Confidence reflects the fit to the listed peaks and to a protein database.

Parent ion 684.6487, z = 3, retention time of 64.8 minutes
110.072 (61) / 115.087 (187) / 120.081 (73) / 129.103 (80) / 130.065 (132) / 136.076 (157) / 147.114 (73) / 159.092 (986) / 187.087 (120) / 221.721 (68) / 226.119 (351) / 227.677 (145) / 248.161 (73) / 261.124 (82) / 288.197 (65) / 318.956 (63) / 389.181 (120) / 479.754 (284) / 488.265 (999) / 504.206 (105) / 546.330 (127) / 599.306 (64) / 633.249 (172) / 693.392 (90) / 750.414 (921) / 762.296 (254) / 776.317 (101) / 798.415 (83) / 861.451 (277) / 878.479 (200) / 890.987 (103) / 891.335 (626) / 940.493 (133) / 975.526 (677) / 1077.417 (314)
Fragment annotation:
147.114 → y1+ +K
248.161 → y2+ +T
546.330 → y5+ +GQL
693.392 → y6+ +F
750.414 → y7+ +G
878.479 → y8+ +Q
975.526 → y9+ +P
488.265 → y9++
504.206 → b4+
633.249 → b5+ +E
762.296 → b6+ +E
891.335 → b7+ +E
1077.417 → b8+ +W
129.103 → y1-H2O+
861.451 → y8-NH3+
479.754 → y9-NH3++
226.119 → internal-PQ
261.124 → internal-PY
389.181 → internal-PYQ
120.081 → immonium F
136.076 → immonium Y
159.092 → immonium W
Potential peptides:
1. DPYQEEEWPQGFGQLTK - very strong, 99%
Error: -1.4 ppm
Cleavages seen: 11 of 16
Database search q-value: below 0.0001
Taxon: Homo sapiens
Order not fixed by the main ion series: D1-Q4, G13-L15

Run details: Taxonomy: Homo sapiens. Recorded for this sample: material: colon biopsy tissue; clinical group: severe ulcerative colitis; treatment: none (no infliximab history). Protein cleavage by trypsin. Acquisition details: instrument Orbitrap Exploris 480, fragmentation HCD.